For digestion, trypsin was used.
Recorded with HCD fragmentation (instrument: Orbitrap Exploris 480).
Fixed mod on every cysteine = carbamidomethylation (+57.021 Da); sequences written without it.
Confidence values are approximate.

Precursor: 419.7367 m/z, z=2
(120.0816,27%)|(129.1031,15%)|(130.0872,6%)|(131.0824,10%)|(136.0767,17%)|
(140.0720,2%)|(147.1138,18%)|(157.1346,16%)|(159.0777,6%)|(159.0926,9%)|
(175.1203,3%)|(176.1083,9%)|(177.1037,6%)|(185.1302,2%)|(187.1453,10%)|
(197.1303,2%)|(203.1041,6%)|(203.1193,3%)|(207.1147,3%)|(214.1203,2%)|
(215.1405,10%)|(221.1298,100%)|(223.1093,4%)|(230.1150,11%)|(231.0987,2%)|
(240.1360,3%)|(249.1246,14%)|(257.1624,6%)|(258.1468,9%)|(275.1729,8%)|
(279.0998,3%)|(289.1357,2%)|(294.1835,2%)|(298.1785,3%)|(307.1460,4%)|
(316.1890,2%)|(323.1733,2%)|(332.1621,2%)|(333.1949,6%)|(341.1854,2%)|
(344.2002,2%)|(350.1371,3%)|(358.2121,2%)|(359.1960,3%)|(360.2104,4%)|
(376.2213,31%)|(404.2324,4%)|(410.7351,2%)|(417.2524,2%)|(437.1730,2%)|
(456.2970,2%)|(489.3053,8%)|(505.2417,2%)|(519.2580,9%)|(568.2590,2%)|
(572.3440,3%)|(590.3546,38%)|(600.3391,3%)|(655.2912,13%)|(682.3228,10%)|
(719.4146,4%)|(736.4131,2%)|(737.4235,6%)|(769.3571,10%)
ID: TFTITQK, probability 0.99
PTMs: none | Elemental formula: C38H63N9O12 | Calculated mass: 837.4596 Da | Error: -0.9 ppm | Share of listed intensity explained: 64% | Cleavages seen: 6 of 6 | Order taken from the database: none
Fragment matches: F immonium = 120.0816; y(1)-H2O = 129.1031; y(1)-NH3 = 130.0872; y(1) = 147.1138; int(TI-CO) = 187.1453; int(TI-H2O) = 197.1303; int(TI) = 215.1405; a(2) = 221.1298; int(TQ) = 230.1150; b(2) = 249.1246; y(2)-H2O = 257.1624; y(2)-NH3 = 258.1468; y(2) = 275.1729; int(TIT-H2O) = 298.1785; int(TIT) = 316.1890; b(3)-H2O = 332.1621; y(3)-H2O = 358.2121; y(3)-NH3 = 359.1960; y(6)-H2O++ = 360.2104; y(3) = 376.2213; p-H2O++ = 410.7351; y(4) = 489.3053; y(5)-H2O = 572.3440; y(5) = 590.3546; y(6)-H2O = 719.4146; y(6) = 737.4235